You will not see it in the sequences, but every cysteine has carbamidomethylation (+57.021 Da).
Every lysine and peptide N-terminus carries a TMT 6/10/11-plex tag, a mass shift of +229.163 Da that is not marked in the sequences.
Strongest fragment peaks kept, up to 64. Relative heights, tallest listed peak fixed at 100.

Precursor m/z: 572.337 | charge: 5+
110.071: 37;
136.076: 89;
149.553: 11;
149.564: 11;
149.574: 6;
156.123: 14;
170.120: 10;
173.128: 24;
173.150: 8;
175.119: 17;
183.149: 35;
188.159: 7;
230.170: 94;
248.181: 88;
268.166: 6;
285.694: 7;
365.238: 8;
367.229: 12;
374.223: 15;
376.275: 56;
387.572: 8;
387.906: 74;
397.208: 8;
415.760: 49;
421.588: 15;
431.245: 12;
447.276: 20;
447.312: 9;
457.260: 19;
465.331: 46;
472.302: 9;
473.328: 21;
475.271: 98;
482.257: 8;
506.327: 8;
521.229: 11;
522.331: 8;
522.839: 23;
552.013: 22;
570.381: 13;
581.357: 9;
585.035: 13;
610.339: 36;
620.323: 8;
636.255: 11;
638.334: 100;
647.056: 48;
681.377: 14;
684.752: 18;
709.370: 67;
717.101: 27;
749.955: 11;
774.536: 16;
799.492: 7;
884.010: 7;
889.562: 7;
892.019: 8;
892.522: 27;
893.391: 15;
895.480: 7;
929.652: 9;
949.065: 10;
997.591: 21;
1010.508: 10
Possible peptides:
1. GSTYAPIGEVHKDDKPVK - 0.98
PTMs: only the fixed ones; Share of listed intensity explained: 57%; Neutral mass: 2856.649 Da; Order taken from the database: G1-S2, G8-E9, K12-D13, K15-V17
Ion assignments: b4 (638.334); b3 (475.271); whole tag (230.170); immonium Y (136.076); b5 (709.370); y1 (376.275); y11+++ (647.056); y4++ (465.331); immonium H (110.071); a4 (610.339); y13+++ (717.101); y5++ (522.839); y8+++ (552.013); a3 (447.276); b3-H2O (457.260); y12+++ (684.752); b2 (374.223); a5 (681.377); y9+++ (585.035); y4 (929.652); y7+++ (506.327); b4-H2O (620.323); int PIGE (397.208); int PIG (268.166)

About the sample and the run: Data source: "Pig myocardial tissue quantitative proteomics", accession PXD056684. The biological material was derived from Sus scrofa domesticus. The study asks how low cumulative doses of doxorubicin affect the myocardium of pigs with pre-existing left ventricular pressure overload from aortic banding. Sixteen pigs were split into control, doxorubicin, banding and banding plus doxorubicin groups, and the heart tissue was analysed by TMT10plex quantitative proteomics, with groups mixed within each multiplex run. Conditions of this sample: strain: Large White; material: myocardial tissue. Enzyme used for proteolysis: trypsin. Peptides were fragmented with HCD and the spectra were recorded on Orbitrap Fusion.